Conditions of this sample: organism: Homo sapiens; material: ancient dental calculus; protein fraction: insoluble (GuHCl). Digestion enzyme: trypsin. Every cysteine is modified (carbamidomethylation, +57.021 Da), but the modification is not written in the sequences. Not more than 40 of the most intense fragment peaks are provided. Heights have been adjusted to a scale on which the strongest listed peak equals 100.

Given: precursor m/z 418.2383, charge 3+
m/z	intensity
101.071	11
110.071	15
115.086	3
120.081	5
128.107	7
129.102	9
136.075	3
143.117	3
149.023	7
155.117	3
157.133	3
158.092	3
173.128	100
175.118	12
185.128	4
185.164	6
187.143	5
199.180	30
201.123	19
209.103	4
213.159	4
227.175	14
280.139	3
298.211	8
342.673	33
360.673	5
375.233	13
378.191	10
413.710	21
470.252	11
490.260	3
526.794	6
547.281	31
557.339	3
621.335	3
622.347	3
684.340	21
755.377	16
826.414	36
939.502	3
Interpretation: TVLIAAHGN(deam)SLR
Estimated confidence: near certain
Also possible: -
Formula: C54H93N17O17
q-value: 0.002
Observed mass: 1251.693 Da
Ions assigned: immonium H 110.071 | internal IA-CO 157.133 | y1-NH3 158.092 | a2 173.128 | y1 175.118 | internal IA 185.128 | internal VL-CO 185.164 | internal LI-CO 199.180 | b2 201.123 | internal AH 209.103 | internal VL 213.159 | internal LI 227.175 | internal AAH 280.139 | internal LIA 298.211 | y6²⁺ 342.673 | y3 375.233 | y7²⁺ 378.191 | y8²⁺ 413.710 | y9²⁺ 470.252 | y4 490.260 | y10²⁺ 526.794 | y5 547.281 | y6 684.340 | y7 755.377 | y8 826.414 | y9 939.502